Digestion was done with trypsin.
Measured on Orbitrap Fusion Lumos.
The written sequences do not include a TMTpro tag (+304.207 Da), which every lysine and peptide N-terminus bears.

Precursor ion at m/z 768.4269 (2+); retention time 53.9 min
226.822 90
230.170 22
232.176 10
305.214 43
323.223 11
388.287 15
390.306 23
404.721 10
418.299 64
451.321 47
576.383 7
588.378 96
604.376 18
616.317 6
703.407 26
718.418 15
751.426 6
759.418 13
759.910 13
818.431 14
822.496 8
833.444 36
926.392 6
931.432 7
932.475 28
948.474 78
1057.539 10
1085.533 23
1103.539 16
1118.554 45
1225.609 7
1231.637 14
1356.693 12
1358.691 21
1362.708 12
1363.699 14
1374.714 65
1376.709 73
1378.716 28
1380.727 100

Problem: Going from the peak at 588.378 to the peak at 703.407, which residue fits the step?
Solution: The residue matching the gap of 115.029 is aspartate (D), residue mass 115.027.

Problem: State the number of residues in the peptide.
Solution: 7 residues long.

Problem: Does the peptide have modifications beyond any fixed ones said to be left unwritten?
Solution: No, nothing to report.

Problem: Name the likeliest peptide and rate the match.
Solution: LWNDDHK
Estimated probability: 0.99

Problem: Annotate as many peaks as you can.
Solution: y2 (588.378) | b5 (948.474) | b1 (418.299) | y1 (451.321) | y6 (1118.554) | intact tag (305.214) | b4 (833.444) | y5 (932.475) | y3 (703.407) | b6 (1085.533) | a1 (390.306) | b2 (604.376) | b3 (718.418) | y4 (818.431) | parent-18(2+) (759.418) | parent-17(2+) (759.910) | a6 (1057.539) | a2 (576.383)

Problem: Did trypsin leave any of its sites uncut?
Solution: Count: 0.

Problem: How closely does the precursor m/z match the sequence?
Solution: The error is +0.2 ppm relative to the theoretical m/z of 768.4267.